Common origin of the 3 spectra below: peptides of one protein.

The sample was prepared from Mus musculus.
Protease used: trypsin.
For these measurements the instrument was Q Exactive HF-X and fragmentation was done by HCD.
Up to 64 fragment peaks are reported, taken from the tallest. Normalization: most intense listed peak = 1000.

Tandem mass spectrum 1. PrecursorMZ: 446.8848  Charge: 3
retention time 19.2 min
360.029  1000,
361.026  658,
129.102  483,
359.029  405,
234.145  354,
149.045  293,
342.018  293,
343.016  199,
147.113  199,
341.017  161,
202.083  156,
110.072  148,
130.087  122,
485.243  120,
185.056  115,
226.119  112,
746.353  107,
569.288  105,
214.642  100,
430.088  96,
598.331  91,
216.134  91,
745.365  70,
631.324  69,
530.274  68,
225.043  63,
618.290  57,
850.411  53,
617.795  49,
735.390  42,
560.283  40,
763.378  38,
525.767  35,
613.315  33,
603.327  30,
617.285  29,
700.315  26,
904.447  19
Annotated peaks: 110.072 Imm-H, 129.102 y1-18, 130.087 y1-17, 147.113 y1, 185.056 b2-17, 202.083 b2, 216.134 y2-18, 234.145 y2, 485.243 y5, 525.767 y10^2+, 560.283 y11-18^2+, 569.288 y11^2+, 598.331 y6, 617.795 y12-17^2+, 735.390 y7, 850.411 y8
Rank 1: SNSSIDHLGGHSK
P(correct): 0.99
Other candidates: -

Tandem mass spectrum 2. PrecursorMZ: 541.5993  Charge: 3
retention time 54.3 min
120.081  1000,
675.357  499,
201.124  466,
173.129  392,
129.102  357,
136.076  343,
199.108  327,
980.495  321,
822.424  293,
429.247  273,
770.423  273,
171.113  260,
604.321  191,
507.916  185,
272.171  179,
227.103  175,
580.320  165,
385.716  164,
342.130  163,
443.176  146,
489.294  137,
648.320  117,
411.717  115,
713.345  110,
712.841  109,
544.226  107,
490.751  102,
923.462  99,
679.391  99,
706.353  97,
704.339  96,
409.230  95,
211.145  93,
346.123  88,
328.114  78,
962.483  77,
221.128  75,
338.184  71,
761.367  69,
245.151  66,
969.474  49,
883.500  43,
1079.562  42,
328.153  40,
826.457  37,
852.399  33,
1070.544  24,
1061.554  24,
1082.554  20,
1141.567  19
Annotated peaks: 120.081 Imm-F, 129.102 y1-18, 171.113 a2, 173.129 internal-TV-28, 199.108 b2, 201.124 internal-TV, 227.103 internal-PE, 245.151 y3^2+, 328.114 internal-EDT-18, 328.153 b3, 338.184 y5^2+, 342.130 internal-PED, 346.123 internal-EDT, 411.717 y6^2+, 443.176 b4, 489.294 y3, 490.751 y8^2+, 507.916 y13^3+, 544.226 b5, 604.321 y4, 648.320 y11^2+, 675.357 y5, 704.339 y12-17^2+, 712.841 y12^2+, 713.345 y12^2+ iso1, 761.367 y13^2+, 822.424 y6, 923.462 y7, 962.483 y8-18, 980.495 y8, 1061.554 y9-18, 1079.562 y9
Rank 1: TPEDTVGTFADRWK
P(correct): 0.99
Other candidates: -

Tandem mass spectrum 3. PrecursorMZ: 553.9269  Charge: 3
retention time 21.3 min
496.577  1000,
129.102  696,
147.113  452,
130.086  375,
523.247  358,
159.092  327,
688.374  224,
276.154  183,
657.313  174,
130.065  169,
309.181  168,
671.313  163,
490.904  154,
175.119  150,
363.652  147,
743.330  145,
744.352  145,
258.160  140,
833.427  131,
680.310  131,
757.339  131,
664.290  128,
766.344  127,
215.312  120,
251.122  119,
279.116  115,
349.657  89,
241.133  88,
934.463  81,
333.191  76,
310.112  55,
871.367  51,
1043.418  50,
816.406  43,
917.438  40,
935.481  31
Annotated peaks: 129.102 y1-18, 130.086 y1-17, 147.113 y1, 159.092 Imm-W, 309.181 y4^2+, 310.112 b3, 333.191 y2, 363.652 b6^2+, 496.577 y11^3+, 523.247 y8-18^2+, 664.290 b11^2+, 744.352 y11^2+, 757.339 b12^2+, 816.406 y6-17, 833.427 y6, 917.438 y7-17, 934.463 y7, 1043.418 b9
Rank 1: GDHRMETTDRQWK
P(correct): 0.99
Other candidates: -

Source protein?
Protein Shroom2 (Shroom2, A2ALU4).

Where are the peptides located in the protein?
SNSSIDHLGGHSK (198-210), GDHRMETTDRQWK (365-377), TPEDTVGTFADRWK (820-833).

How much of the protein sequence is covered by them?
3%, that is 40 of 1481 residues.